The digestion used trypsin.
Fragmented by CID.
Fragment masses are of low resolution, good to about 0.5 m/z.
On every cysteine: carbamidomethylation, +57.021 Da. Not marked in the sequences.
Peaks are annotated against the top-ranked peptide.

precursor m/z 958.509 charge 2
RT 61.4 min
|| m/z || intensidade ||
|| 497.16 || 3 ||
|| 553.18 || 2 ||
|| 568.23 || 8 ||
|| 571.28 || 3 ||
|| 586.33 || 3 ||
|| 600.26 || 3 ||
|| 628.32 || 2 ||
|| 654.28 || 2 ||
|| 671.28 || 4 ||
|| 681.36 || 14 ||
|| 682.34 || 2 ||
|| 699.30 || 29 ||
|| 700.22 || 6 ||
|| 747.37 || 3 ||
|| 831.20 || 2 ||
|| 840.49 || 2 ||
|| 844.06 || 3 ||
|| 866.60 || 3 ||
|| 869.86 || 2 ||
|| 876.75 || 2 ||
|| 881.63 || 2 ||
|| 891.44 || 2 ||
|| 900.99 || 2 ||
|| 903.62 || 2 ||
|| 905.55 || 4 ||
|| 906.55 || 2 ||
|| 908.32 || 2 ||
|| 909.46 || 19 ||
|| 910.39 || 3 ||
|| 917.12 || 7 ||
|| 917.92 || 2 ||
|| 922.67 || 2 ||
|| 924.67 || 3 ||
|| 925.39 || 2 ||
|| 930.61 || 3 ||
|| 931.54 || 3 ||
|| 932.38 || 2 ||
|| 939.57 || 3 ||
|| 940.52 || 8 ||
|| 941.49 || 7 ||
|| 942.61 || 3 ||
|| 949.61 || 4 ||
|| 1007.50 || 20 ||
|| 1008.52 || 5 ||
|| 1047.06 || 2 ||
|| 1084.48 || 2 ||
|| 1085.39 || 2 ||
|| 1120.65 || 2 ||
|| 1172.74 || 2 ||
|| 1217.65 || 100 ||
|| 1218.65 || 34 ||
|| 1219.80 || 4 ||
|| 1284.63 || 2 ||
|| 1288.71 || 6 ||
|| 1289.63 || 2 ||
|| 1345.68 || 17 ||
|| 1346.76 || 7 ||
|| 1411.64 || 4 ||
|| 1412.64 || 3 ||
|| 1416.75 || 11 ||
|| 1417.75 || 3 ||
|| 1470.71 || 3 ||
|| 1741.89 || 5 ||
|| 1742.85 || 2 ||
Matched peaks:
571.28,b6
628.32,b7
671.28,a8
681.36,b8-H2O
699.30,b8
700.22,b8 13C
747.37,y7
866.60,y17 2+
891.44,b10-H2O
909.46,b10
949.61,parent-H2O 2+
1007.50,y9
1008.52,y9 13C
1217.65,y11
1218.65,y11 13C
1284.63,b13
1288.71,y12
1289.63,y12 13C
1345.68,y13
1346.76,y13 13C
1416.75,y14
1417.75,y14 13C
1470.71,b15
1741.89,b18
1742.85,b18 13C
Putative peptide: ALSEVAGAPLPYDSVTAVR
Confidence in the match: 60%
Competing matches: ALSEVAGAPLPYDSVATVR (40%)
Another sequence also explains some of the peaks.
Neutral mass: 1915.003 Da